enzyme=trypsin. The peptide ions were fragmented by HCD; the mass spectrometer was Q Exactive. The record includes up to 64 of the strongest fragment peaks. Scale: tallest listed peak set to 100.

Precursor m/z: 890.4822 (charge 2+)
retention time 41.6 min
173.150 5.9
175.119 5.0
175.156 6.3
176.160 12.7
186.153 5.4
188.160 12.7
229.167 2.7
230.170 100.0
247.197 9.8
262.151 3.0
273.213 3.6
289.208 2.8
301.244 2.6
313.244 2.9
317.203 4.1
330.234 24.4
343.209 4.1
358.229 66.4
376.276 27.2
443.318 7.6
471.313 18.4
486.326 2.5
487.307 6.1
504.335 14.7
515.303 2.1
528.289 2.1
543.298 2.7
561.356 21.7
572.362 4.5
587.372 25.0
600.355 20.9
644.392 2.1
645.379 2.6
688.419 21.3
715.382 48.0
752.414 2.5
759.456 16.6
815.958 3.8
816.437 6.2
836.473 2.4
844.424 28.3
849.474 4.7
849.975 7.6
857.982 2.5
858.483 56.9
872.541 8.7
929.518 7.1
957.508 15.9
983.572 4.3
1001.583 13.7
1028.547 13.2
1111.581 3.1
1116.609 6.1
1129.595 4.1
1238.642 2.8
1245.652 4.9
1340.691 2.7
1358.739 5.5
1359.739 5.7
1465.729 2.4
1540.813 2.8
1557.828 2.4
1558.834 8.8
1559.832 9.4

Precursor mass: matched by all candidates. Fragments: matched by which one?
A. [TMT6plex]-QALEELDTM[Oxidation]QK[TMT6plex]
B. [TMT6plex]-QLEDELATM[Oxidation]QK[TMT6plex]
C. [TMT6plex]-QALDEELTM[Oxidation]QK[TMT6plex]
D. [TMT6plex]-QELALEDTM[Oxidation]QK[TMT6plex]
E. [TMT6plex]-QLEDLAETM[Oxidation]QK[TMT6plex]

B, peptide [TMT6plex]-QLEDELATM[Oxidation]QK[TMT6plex].

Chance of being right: 0.99
Peak assignments: cleaved tag at 230.170; a1 at 330.234; b1 at 358.229; y1 at 376.276; a2 at 443.318; b2 at 471.313; y2-H2O at 486.326; y2-NH3 at 487.307; y2 at 504.335; a3 at 572.362; y3-CH4SO at 587.372; b3 at 600.355; y4-CH4SO at 688.419; b4 at 715.382; y4 at 752.414; y5-CH4SO at 759.456; b5 at 844.424; precursor-CH4SO++ at 858.483; y6-CH4SO at 872.541; a6 at 929.518; b6 at 957.508; y7-CH4SO at 1001.583; b7 at 1028.547; b8-H2O at 1111.581; y8-CH4SO at 1116.609; b8 at 1129.595; y9-CH4SO at 1245.652; b10-CH4SO at 1340.691; y10-CH4SO at 1358.739; y10-CH4SO isotope at 1359.739